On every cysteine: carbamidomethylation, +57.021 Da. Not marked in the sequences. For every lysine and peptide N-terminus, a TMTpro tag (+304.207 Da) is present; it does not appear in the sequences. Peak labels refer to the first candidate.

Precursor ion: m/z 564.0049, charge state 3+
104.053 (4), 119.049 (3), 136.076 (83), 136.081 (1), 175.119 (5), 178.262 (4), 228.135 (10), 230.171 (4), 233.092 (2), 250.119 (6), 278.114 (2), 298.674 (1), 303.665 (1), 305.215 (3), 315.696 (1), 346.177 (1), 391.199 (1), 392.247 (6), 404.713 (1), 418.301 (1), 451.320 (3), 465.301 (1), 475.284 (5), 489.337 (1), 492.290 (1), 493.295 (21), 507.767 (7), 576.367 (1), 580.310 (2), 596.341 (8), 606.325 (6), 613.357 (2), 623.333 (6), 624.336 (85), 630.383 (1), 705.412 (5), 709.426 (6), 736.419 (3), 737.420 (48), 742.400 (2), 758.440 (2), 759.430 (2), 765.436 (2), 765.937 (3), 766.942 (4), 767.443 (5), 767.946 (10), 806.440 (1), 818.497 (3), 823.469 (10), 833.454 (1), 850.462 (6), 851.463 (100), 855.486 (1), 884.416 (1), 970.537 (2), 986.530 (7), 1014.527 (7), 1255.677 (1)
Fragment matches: y1+ +R = 175.12, y4+ +WIR = 630.38, y4++ = 315.70, y5+ +E = 759.43, y7++ +LL = 493.30, b1+ +L = 418.30, b2+ +A = 489.34, b3+ +S = 576.37, b4+ +E = 705.41, b5+ +L = 818.50, b10++ = 758.44, y4-NH3+ = 613.36, y5-NH3+ = 742.40, y6-NH3+ = 855.49, y10-NH3+ = 1255.68, cleaved tag = 305.22
Interpretation: LASELLEWIRR
Confidence: highly likely
Competing matches: none found
Molecular formula: C71[13C]7H129N19[15N]2O20; Calculated mass: 1688.9898 Da; Error: +1.8 ppm; Matched intensity: 10%; Bond coverage: 8 of 10; Residues whose order the peaks leave open: W8-R10

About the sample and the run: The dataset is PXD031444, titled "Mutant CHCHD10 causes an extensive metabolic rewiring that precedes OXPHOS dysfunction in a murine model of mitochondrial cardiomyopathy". The sample was prepared from Mus musculus. Sample details: material: heart. Digestion of the proteins employed trypsin. Run on Orbitrap Fusion Lumos, fragmented with HCD.